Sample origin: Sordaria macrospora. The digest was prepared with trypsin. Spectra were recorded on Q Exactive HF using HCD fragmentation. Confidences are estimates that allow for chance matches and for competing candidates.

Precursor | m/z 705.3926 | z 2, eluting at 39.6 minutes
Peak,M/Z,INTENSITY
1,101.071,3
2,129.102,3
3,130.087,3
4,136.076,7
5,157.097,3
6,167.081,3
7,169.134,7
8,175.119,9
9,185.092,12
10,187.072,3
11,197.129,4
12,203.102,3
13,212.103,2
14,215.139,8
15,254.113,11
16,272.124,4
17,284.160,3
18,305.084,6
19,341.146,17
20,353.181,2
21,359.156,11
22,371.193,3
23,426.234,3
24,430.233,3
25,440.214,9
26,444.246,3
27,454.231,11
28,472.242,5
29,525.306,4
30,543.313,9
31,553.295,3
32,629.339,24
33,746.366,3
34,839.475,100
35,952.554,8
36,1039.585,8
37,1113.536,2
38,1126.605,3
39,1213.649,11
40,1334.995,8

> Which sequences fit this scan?
VPSSSIPIPNVSGR
Reliability: 99%
Not ruled out: none found

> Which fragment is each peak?
y8	839.475
y6	629.339
int PS	185.092
y12	1213.649
int PSSS	359.156
int PSS-H2O	254.113
b5-H2O	440.214
y1	175.119
y9	952.554
y10	1039.585
a2	169.134
int PSSSI	472.242
b2	197.129
int PSS	272.124
b4	371.193
b3	284.160
b6-H2O	553.295
int PS-H2O	167.081
y11	1126.605
int PS-CO	157.097
b4-H2O	353.181
int PN	212.103